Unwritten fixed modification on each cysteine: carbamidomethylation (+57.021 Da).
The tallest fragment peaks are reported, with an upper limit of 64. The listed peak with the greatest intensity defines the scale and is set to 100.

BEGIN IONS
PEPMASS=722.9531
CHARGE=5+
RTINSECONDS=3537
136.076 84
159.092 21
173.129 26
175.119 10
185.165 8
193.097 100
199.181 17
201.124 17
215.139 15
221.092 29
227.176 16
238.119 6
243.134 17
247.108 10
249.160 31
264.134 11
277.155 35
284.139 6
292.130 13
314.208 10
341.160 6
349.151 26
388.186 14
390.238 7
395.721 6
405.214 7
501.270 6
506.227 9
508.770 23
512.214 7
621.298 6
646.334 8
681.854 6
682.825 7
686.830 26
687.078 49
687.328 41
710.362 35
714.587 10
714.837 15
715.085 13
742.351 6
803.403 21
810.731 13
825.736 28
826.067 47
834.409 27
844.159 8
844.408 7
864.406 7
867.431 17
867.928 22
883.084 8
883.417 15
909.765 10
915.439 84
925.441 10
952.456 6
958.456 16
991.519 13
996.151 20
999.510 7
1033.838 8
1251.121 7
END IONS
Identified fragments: {"136.08": "imm. Y", "159.09": "imm. W", "173.13": "int. SL-CO", "175.12": "y1", "193.10": "a2", "199.18": "int. LL-CO", "201.12": "int. SL", "215.14": "int. LE-CO", "221.09": "b2", "227.18": "int. LL", "243.13": "int. LE", "249.16": "int. YL-CO", "264.13": "int. YQ-CO", "277.16": "int. YL", "292.13": "int. YQ", "349.15": "b3", "390.24": "int. YLL", "395.72": "y6^2+", "405.21": "int. QYL", "508.77": "y8^2+", "512.21": "b4", "646.33": "y10^2+", "681.85": "y11^2+", "710.36": "y12^2+", "803.40": "y13^2+", "825.74": "y19^3+", "826.07": "y19^3+ iso1", "867.43": "b7", "867.93": "y14^2+", "883.08": "y21^3+", "883.42": "y21^3+ iso1", "915.44": "y22^3+", "958.46": "y23^3+", "996.15": "y24^3+", "999.51": "y8-NH3", "1033.84": "y25^3+"}
Matches:
1. GYQYLLEPGDFRHWNEWGAFQPQ[+0.9840]MQSLRR	0.80
2. GYQYLLEPGDFRHWNEWGAFQPQMQ[+0.9840]SLRR	0.15
Localization is not certain.
Protein: Beta-crystallin B1 (CRYBB1, P53674) | Residues: 203-231 | Measured neutral mass: 3609.729 Da

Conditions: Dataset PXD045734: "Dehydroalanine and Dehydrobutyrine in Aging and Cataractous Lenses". Organism: Homo sapiens. The study quantifies dehydroalanine and dehydrobutyrine modifications on human lens proteins as a function of donor age and age-related nuclear cataract. Lenses from donors of different age groups, with or without cataract, were dissected into regions and fractionated by solubility before label-free proteomics. Sample conditions: material: lens fiber cells; extract: urea-insoluble fraction; lens region: inner nucleus. Cleavage enzyme: trypsin. Measured on Q Exactive (HCD).